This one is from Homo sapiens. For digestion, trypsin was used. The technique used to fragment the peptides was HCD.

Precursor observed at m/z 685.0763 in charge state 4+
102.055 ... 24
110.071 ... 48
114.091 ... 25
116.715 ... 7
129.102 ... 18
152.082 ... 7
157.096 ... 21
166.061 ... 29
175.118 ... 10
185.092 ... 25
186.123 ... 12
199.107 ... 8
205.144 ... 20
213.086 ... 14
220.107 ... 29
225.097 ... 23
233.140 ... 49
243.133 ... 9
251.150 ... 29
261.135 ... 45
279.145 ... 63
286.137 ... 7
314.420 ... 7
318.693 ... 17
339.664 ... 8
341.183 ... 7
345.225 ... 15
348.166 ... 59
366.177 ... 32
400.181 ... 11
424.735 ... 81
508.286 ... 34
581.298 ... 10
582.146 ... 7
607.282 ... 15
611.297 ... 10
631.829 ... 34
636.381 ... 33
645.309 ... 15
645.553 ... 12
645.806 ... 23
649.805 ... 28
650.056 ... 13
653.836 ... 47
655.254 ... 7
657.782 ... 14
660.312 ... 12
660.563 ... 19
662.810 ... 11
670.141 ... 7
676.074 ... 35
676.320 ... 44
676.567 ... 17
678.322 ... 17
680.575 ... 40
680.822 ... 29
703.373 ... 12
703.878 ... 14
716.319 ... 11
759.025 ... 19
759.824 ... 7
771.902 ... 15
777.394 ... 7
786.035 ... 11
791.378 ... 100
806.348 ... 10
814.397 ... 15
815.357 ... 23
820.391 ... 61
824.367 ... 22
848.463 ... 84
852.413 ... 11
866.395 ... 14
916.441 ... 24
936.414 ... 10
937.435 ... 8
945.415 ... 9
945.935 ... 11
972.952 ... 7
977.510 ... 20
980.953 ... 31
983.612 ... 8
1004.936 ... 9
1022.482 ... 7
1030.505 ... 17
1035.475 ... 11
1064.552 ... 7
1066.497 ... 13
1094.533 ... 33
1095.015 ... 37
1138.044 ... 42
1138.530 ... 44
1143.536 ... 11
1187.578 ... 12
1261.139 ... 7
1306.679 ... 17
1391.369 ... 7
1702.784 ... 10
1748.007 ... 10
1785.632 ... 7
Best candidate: [+42.0106]-VHSPSGAVEEC[+57.0215]HVSELEPDKYAVR - very strong
Modified residues: acetylation on the N-terminus and carbamidomethylation on C11 | Molecular formula: C117H181N33O41S | Precursor error: -1.9 ppm | Protein: Filamin-B (FLNB, O75369) | Residues: 2323-2346 | Organism: Homo sapiens
What each peak is:
imm(E)	102.06
imm(H)	110.07
a_1	114.09
internal-SP-CO	157.10
y_1	175.12
internal-SP	185.09
internal-PD	213.09
internal-HS	225.10
internal-EL	243.13
a_2	251.15
b_2-H2O	261.14
b_2	279.15
y_5^2	318.69
b_7^2	339.66
internal-PDK	341.18
y_3	345.23
b_3-H2O	348.17
b_3	366.18
y_7^2	424.74
y_4	508.29
b_6	607.28
y_15^3	611.30
y_5	636.38
y_23^4	649.81
y_23^4+i	650.06
y_11^2	653.84
b_12-H2O^2	657.78
b_7-H2O	660.31
b_7	678.32
parent-H2O^4	680.58
parent-NH3^4	680.82
y_12^2	703.37
y_12^2+i	703.88
b_13^2	716.32
y_20^3	759.03
b_14^2	759.82
y_13^2	771.90
b_8	777.39
y_21^3	791.38
b_15-H2O^2	815.36
y_22^3	820.39
b_15^2	824.37
y_7	848.46
y_15^2	916.44
b_17-H2O^2	936.41
b_17^2	945.42
y_8	977.51
y_16^2	980.95
y_17^2	1030.51
b_10	1035.48
y_19^2	1094.53
y_20^2	1138.04
y_11	1306.68